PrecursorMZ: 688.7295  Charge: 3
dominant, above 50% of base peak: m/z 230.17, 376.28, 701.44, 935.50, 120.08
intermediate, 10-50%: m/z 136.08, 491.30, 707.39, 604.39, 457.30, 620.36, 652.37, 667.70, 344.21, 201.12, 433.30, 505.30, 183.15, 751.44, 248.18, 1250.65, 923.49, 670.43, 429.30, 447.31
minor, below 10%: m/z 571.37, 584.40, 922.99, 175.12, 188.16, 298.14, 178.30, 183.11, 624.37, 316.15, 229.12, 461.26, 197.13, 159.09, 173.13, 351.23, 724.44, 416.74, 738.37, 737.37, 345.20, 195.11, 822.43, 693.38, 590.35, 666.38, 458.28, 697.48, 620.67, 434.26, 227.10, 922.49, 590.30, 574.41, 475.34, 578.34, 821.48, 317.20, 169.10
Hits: {"[TMT6plex]-NLYSLDLSDLPLDK[TMT6plex]": 0.99}
Calculated monoisotopic mass: 2063.1556 Da
Error: +5.3 ppm
Explained intensity: 58%
Bonds covered: 10 of 13
Source protein: Ral GTPase-activating protein subunit alpha-1 (Ralgapa1, Q6GYP7)
Fragment matches: 376.28 y1+, 491.30 y2+, 604.39 y3+, 701.44 y4+, 351.23 y4++, 344.21 b1+, 457.30 b2+, 620.36 b3+, 707.39 b4+, 935.50 b6+, 1250.65 b9+, 429.30 a2+, 173.13 int SL-CO, 183.11 int SL-H2O, 201.12 int SL, 229.12 int LD, 298.14 int SLD-H2O, 316.15 int SLD, 136.08 immonium Y, 230.17 tag ion

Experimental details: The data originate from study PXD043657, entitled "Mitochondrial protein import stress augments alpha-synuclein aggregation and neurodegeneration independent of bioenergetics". Source organism: Mus musculus. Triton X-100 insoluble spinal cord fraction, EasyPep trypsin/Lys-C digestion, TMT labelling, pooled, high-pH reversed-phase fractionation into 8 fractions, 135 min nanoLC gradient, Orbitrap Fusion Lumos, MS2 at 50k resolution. Recorded for this sample: material: spinal cord, Triton X-100 insoluble fraction; extract: 0.5% Triton X-100 insoluble fraction. For digestion, trypsin was used. MS used: Orbitrap Fusion Lumos.